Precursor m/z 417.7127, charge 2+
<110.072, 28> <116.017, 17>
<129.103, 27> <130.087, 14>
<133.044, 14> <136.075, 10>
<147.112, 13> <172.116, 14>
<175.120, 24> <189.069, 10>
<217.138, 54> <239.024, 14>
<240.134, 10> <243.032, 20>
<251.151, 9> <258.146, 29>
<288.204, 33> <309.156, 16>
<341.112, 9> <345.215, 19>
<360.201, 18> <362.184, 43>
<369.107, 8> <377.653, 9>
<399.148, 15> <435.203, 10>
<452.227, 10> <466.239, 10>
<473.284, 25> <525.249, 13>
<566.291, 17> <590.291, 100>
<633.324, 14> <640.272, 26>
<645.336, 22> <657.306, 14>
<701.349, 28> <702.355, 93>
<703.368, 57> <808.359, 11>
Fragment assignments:
175.120,y1 +R
590.291,y5
703.368,y6 +L
217.138,a2
Best candidate: MLSAQER
Match confidence: good
Modifications: none
Calculated mass: 833.4065 Da
Precursor mass error: +5.2 ppm
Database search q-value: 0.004
Precursor neutral mass: 833.411 Da

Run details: The digest was prepared with trypsin. Measured on Orbitrap Fusion Lumos (HCD).